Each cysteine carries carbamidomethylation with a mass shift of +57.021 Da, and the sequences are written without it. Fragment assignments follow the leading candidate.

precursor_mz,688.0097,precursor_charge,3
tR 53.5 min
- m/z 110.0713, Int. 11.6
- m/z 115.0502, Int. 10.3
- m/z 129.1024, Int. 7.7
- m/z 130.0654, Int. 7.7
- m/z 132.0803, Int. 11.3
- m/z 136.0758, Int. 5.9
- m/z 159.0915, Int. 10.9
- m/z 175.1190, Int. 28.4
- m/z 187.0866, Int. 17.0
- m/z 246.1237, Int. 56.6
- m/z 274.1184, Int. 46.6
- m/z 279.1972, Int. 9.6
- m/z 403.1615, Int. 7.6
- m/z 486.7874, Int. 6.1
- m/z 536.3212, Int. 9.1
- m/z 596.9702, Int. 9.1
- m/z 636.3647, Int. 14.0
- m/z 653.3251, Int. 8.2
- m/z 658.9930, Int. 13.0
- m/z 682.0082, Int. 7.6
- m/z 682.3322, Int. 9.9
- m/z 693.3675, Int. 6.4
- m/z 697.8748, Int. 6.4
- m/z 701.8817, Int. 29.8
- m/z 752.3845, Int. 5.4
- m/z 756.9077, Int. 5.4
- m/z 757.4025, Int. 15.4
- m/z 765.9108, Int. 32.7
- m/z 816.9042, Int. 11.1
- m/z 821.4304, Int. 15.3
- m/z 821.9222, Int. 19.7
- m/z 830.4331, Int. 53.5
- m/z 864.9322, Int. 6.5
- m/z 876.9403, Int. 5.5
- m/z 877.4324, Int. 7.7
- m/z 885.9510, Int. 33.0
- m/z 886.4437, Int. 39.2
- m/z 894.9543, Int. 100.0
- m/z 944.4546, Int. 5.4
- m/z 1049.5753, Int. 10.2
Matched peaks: 175.1190 (y1), 279.1972 (y4 2+), 486.7874 (y8 2+), 536.3212 (y9 2+), 636.3647 (y11 2+), 701.8817 (y12 2+), 765.9108 (y13 2+), 830.4331 (y14 2+), 894.9543 (y15 2+), 596.9702 (y15 3+), 274.1184 (b2), 403.1615 (b3), 944.4546 (b16 2+), 693.3675 (y12-NH3 2+), 756.9077 (y13-H2O 2+), 757.4025 (y13-NH3 2+), 821.4304 (y14-H2O 2+), 821.9222 (y14-NH3 2+), 885.9510 (y15-H2O 2+), 886.4437 (y15-NH3 2+), 246.1237 (a2), 682.0082 (p-H2O 3+), 682.3322 (p-NH3 3+), 159.0915 (imm. W)
First choice: SWEEQMAEVGRSDLIRR
Confidence: 0.99
Modified residues: none
Formula: C86H140N28O29S
Precursor error: +0.5 ppm
Share of listed intensity explained: 80%
Bond coverage: 9 of 16
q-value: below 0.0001
Source protein: Transcription factor A, mitochondrial (Tfam, P40630)
Measured neutral mass: 2061.007 Da

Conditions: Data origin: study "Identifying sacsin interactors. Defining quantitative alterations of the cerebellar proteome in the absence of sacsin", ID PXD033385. The study's record names Homo sapiens and Mus musculus. Recorded for this sample: strain: C57BL/6; material: cerebellum; genotype: Sacs knockout; extract: whole tissue lysate (8 M urea); method: Orbitrap Exploris 480. Digested with trypsin. Precursors were fragmented using HCD.